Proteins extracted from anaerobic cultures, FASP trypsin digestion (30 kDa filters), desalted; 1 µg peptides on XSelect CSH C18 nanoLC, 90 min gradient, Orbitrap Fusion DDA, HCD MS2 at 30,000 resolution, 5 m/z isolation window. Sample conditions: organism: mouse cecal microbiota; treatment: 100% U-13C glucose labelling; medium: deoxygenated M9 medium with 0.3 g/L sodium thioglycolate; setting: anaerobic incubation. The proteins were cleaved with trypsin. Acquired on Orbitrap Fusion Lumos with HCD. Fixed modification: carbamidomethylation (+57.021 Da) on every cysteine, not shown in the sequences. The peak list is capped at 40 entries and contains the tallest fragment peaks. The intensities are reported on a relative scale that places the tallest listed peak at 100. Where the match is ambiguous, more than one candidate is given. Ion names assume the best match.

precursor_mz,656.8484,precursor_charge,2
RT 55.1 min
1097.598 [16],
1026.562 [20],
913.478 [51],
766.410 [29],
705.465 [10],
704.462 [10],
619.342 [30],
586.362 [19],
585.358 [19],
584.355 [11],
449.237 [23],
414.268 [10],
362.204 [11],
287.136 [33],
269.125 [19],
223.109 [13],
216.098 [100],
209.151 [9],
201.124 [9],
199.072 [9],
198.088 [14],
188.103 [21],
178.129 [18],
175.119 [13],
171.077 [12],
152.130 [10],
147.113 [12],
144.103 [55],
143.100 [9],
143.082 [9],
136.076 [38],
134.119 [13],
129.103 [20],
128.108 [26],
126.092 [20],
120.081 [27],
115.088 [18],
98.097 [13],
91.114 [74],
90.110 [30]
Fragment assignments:
mz,ion
120.081,imm(F)
129.103,y1-18
147.113,y1
188.103,a2
198.088,b2-18
199.072,b2-17
201.124,LS internal
216.098,b2
269.125,b3-18
287.136,b3
362.204,y4
449.237,y5
619.342,y7
766.410,y8
913.478,y9
1026.562,y10
1097.598,y11
Peptide: NTAIFFGLSGTGK [0.99]
Modifications: none
Error: -0.0 ppm
Bond coverage: 8 of 12
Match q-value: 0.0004
Neutral mass: 1311.682 Da